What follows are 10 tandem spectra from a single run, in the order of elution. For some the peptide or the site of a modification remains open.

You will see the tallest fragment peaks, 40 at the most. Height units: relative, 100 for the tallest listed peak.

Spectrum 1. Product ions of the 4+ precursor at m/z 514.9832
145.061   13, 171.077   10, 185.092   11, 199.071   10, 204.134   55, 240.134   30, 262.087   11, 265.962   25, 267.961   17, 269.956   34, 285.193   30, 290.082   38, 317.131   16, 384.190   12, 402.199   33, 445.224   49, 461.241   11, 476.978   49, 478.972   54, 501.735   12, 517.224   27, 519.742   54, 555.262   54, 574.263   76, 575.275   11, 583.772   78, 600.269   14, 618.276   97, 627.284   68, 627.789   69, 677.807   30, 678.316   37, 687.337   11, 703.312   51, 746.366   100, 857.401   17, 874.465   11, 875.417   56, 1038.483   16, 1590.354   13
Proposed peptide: KGVC(+57.02)EETSGAYEKTDTD(-18.01)GK
Estimated probability: 0.65
Other possibilities: KGVC(+57.02)EETSGAYEKTDT(-18.01)DGK, 0.20
These differ only in where the modification sits.
Peaks accounted for, assuming the first: 746.366 y7; 618.276 y6; 583.772 y11++; 574.263 b5; 627.789 y12++ 13C; 627.284 y12++; 875.417 y8; 204.134 y2; 555.262 y10++; 519.742 y9++; 703.312 b6; 445.224 b4; 290.082 internal C(+57.02)E; 402.199 y4; 677.807 y13++; 285.193 b3; 517.224 y5; 857.401 y8-H2O; 1038.483 y9; 317.131 internal GVC(+57.02); 600.269 y6-H2O; 145.061 internal SG; 384.190 y4-H2O; 262.087 internal C(+57.02)E-CO; 171.077 internal TD(-18.01)-CO; 199.071 internal TD(-18.01)

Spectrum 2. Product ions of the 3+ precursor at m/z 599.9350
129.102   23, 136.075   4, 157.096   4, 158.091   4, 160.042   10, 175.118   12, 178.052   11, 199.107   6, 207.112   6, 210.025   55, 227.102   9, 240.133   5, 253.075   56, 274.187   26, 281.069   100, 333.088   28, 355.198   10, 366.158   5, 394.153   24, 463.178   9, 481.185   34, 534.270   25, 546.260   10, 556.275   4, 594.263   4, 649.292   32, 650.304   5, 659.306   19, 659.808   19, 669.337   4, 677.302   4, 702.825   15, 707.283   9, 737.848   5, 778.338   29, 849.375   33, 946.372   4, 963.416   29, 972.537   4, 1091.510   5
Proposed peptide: C(+39.99)HLSPEKNAEDMEVR
Estimated probability: 0.75
Peaks accounted for: 281.069 b2; 253.075 a2; 481.185 b4; 849.375 y7; 649.292 y5; 963.416 y8; 778.338 y6; 274.187 y2; 534.270 y4; 394.153 b3; 659.808 y11++ 13C; 659.306 y11++; 702.825 y12++; 175.118 y1; 546.260 y9++; 355.198 internal PEK; 227.102 internal PE; 707.283 b6; 463.178 b4-H2O; 199.107 internal PE-CO; 366.158 a3; 650.304 y11-H2O++; 1091.510 y9; 158.091 y1-NH3; 594.263 prec-NH3+++

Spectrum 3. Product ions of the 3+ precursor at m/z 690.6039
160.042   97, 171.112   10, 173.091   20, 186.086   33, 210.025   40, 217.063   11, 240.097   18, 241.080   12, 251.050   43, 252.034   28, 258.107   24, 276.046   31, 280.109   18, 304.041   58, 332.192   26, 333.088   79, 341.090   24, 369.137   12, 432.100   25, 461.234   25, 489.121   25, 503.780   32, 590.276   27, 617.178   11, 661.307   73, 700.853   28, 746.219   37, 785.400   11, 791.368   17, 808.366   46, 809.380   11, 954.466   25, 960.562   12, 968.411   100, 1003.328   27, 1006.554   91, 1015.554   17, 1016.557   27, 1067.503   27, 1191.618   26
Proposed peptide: C(+39.99)C(+57.02)QGQEQEVC(+57.02)FAEEGQK
Estimated probability: 0.90
Monoisotopic mass: 2068.7925 Da | Share of listed intensity explained: 36% | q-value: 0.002
Peaks accounted for: 968.411 y8; 661.307 y6; 304.041 b2; 746.219 b6; 276.046 a2; 590.276 y5; 1003.328 b8; 332.192 y3; 432.100 b3; 461.234 y4; 489.121 b4; 617.178 b5

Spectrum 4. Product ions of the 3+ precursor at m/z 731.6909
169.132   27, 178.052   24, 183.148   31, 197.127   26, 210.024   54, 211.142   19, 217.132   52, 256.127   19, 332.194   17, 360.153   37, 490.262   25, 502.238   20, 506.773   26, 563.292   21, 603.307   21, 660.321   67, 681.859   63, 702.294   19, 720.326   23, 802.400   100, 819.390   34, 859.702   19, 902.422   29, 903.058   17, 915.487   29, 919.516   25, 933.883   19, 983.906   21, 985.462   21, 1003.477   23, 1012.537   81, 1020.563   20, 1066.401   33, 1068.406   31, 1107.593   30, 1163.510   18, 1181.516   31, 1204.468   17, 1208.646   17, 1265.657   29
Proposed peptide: VTGD(-18.01)HVDLTTC(+57.02)PLAAGAQQEK
Estimated probability: 0.15
Other possibilities: VTGDHVD(-18.01)LTTC(+57.02)PLAAGAQQEK, 0.15; VT(-18.01)GDHVDLTTC(+57.02)PLAAGAQQEK, 0.05
These differ only in where the modification sits.
Peaks accounted for, assuming the first: 802.400 y8; 1012.537 y10; 660.321 y6; 819.390 b8; 1181.516 b11; 902.422 b9-H2O; 915.487 y9; 506.773 y10++; 1003.477 b10-H2O; 603.307 y5; 502.238 b10-H2O++; 1163.510 b11-H2O

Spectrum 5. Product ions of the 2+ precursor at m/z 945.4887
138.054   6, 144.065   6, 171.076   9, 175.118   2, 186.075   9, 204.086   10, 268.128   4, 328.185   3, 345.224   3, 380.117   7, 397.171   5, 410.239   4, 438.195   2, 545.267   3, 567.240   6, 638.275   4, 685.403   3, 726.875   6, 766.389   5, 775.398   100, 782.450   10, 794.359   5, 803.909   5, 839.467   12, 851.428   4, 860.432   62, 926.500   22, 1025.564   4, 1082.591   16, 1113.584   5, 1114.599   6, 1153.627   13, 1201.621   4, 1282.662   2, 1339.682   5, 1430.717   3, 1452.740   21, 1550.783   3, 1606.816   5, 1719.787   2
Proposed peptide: GLP(+15.99)GPP(+15.99)GEAGVSGPP(+15.99)GGIGLR
Estimated probability: 0.75
Peaks accounted for: 775.398 y17++; 860.432 y19++; 926.500 y10; 1452.740 y16; 1082.591 y12; 1153.627 y13; 839.467 y9; 782.450 y8; 171.076 internal P(+15.99)G; 726.875 y16++; 567.240 internal P(+15.99)GPP(+15.99)GE; 397.171 internal PP(+15.99)GE; 1606.816 y18; 766.389 y17-H2O++; 1339.682 y15; 803.909 y18++; 1025.564 y11; 851.428 y19-H2O++; 268.128 internal P(+15.99)GP; 685.403 y7; 345.224 y3; 438.195 internal P(+15.99)GPP(+15.99)G; 1282.662 y14; 175.118 y1

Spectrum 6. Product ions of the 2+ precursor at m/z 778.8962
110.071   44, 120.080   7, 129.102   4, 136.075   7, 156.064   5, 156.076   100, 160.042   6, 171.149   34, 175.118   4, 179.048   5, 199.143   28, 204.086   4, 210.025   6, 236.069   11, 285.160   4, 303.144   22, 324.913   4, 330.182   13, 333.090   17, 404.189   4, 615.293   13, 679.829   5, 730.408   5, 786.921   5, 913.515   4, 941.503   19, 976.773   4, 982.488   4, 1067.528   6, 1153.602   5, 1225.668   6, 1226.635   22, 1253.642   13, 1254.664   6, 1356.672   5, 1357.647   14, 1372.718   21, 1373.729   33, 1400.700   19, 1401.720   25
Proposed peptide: VVMMIRPNPNTFH isolated at M+1
Estimated probability: 0.99
Monoisotopic mass: 1554.7799 Da | Share of listed intensity explained: 70% | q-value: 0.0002
Peaks accounted for: 156.076 y1; 110.071 H immonium; 171.149 a2; 1373.729 a12 13C; 199.143 b2; 303.144 y2; 1372.718 a12; 941.503 b8; 1400.700 b12; 1357.647 y11; 330.182 b3; 1253.642 b11; 615.293 y5; 120.080 F immonium; 730.408 b6; 982.488 y8; 404.189 y3

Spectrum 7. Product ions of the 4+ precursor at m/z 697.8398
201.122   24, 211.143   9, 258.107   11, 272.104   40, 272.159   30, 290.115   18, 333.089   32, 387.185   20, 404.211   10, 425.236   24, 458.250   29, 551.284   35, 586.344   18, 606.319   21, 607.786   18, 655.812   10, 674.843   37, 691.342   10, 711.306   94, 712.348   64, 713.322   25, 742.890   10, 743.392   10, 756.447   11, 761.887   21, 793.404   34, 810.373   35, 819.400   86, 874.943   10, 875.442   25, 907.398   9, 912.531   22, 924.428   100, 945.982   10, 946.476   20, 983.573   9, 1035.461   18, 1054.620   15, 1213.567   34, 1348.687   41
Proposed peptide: C(+57.02)KPVN(+0.98)TFVHEPLVDVQNVC(+57.02)FQEK
Estimated probability: 0.45
Peaks accounted for: 924.428 y7; 711.306 y5; 819.400 b14++; 712.348 b12++; 272.104 b2-NH3; 551.284 y4; 810.373 y6; 1213.567 b10; 425.236 internal PLVD; 761.887 b13++; 387.185 y3-NH3; 1035.461 y8-NH3; 258.107 internal QE; 655.812 b11++; 404.211 y3; 211.143 internal PL; 907.398 y7-NH3

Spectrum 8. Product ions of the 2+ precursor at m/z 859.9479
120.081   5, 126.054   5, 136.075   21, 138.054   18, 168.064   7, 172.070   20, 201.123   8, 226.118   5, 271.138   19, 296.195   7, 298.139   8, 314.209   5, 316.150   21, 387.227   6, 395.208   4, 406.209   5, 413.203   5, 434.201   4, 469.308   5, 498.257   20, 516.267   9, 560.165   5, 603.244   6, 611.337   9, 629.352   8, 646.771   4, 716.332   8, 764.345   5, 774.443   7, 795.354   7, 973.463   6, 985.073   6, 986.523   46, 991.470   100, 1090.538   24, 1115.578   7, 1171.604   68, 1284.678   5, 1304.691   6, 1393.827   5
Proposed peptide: LSDVTLVPVSCSELEK
Estimated probability: 0.90
Monoisotopic mass: 1717.8808 Da | Share of listed intensity explained: 45% | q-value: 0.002
Peaks accounted for: 991.470 y9; 1090.538 y10; 316.150 b3; 498.257 b5-H2O; 516.267 b5; 611.337 b6-H2O; 298.139 b3-H2O; 201.123 b2; 629.352 b6; 296.195 internal VPV; 795.354 y7; 1304.691 y12; 973.463 y9-H2O; 603.244 internal PVSCSE; 314.209 internal VTL

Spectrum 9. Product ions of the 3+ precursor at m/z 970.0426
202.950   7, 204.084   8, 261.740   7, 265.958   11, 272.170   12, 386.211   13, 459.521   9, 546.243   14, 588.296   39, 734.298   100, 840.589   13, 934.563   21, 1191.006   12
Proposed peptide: EC(+57.02)MLC(+57.02)LGALWDEC(+57.02)C(+57.02)DC(+57.02)VGMC(+57.02)NPR isolated at M+2
Estimated probability: 0.60
Peaks accounted for: 734.298 y6; 546.243 y4; 386.211 y3; 272.170 y2

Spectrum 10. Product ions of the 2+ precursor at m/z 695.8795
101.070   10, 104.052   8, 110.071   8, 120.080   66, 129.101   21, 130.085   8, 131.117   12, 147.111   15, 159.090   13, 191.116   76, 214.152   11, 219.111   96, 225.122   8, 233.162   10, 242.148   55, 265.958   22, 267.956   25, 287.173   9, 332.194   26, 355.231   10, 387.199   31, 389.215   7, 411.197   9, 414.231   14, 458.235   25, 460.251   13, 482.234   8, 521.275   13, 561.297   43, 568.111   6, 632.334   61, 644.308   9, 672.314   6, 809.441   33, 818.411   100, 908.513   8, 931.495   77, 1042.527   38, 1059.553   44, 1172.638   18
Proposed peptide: AFIQLWAFD(-18.01)AVK
Estimated probability: 0.85
Monoisotopic mass: 1389.7445 Da | Share of listed intensity explained: 78% | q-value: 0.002
Peaks accounted for: 818.411 y7; 219.111 b2; 931.495 y8; 191.116 a2; 120.080 F immonium; 632.334 y6; 242.148 internal IQ; 1059.553 y9; 561.297 y5; 1042.527 y9-NH3; 332.194 b3; 129.101 y1-H2O; 1172.638 y10; 147.111 y1; 414.231 y4; 159.090 W immonium; 460.251 b4; 521.275 y9-H2O++; 214.152 internal IQ-CO; 355.231 internal IQL; 101.070 Q immonium; 130.085 y1-NH3; 389.215 internal FIQ

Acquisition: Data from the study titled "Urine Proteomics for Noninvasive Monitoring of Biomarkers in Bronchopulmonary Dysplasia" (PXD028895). Organism(s): Homo sapiens. Sample details: material: urine; time: within 72 hours of birth; extract: MStern Blotting tryptic digest. Protein digestion was performed with trypsin. Fragmentation: HCD; instrument: Q Exactive.